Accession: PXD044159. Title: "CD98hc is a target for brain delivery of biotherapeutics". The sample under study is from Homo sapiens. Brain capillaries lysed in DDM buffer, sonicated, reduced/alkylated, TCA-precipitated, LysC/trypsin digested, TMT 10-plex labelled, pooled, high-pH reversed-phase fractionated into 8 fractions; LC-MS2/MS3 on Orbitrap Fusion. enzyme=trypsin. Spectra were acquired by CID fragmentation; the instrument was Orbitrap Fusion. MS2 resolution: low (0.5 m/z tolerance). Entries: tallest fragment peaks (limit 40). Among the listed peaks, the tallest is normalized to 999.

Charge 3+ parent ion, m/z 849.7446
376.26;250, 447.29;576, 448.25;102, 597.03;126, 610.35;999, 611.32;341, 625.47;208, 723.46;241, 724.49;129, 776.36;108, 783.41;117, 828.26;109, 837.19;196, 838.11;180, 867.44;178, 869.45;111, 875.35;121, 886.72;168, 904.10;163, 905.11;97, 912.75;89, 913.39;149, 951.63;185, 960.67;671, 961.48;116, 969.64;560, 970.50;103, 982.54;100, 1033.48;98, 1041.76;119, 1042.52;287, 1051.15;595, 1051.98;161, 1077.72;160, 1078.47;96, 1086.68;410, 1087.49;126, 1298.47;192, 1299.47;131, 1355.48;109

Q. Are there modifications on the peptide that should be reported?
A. Yep: a TMT 6/10/11-plex tag on K22.

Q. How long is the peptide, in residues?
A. Peptide length = 22 residues.

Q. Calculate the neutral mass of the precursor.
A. 2546.212 Da, where the mass equals 3 times (m/z − 1.00728).

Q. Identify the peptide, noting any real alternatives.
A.
- DDGMEEVVGHTQGPLDGSLYAK[TMT6plex] [0.99]

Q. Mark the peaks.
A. 376.26 [y_1], 447.29 [y_2], 448.25 [y_2 M+1], 597.03 [y_9++], 610.35 [y_3], 611.32 [y_3 M+1], 625.47 [y_10++], 723.46 [y_4], 724.49 [y_4 M+1], 776.36 [b_7], 783.41 [b_15++], 837.19 [y_14++], 867.44 [y_6], 869.45 [b_17++], 875.35 [b_8], 886.72 [y_15++], 904.10 [b_18-H2O++], 912.75 [b_18++], 960.67 [b_19-H2O++], 969.64 [b_19++], 982.54 [y_7], 1051.15 [b_20++], 1086.68 [b_21++], 1298.47 [b_12], 1299.47 [b_12 M+1], 1355.48 [b_13]

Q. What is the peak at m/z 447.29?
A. Assignment for m/z 447.29: y_2, i.e. the last 2 residues (AK), charge 1+.

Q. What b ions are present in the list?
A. b7, b8, b12, b13, b15, b17, b18, b19, b20 and b21.

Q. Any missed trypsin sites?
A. Count: 0.

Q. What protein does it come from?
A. Tensin-1 (TNS1, Q9HBL0), residues 472 to 493.